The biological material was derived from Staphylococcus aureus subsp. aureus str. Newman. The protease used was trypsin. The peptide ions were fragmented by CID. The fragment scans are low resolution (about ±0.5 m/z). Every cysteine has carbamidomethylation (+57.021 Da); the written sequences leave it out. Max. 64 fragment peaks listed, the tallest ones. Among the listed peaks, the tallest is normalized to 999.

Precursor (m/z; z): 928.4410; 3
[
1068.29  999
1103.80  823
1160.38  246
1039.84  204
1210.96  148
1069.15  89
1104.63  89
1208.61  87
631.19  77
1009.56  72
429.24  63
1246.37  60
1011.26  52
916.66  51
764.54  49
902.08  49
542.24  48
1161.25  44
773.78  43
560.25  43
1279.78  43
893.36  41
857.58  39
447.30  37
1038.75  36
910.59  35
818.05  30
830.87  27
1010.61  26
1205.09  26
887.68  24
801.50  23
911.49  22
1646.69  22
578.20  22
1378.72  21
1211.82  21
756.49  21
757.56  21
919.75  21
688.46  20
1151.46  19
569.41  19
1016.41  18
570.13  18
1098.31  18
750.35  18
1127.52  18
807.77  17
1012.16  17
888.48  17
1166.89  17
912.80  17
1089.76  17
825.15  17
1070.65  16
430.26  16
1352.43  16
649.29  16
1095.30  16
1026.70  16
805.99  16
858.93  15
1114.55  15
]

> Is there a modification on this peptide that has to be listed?
No, there is none to report.

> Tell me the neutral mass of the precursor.
2782.301 Da; that is (m/z − 1.00728) times 3.

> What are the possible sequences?
#1 EYATLAGGCFWCMVKPFTSYPGIK - very strong, 99%

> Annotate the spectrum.
- 1068.29: y18²⁺
- 1103.80: y19²⁺
- 1160.38: y20²⁺
- 1039.84: y17²⁺
- 1210.96: y21²⁺
- 1009.56: y9
- 1246.37: y22²⁺
- 1011.26: y16²⁺
- 764.54: y13²⁺
- 857.58: y14²⁺
- 447.30: b4-H2O
- 1010.61: y9 M+1
- 1646.69: b14
- 578.20: b5
- 688.46: b7-H2O

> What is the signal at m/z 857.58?
The peak at m/z 857.58 is the ion y14²⁺, which here means the last 14 residues (WCMVKPFTSYPGIK), charge 2+.

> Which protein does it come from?
Peptide methionine sulfoxide reductase MsrA 2 (msrA2, P65445), residues 4 to 27.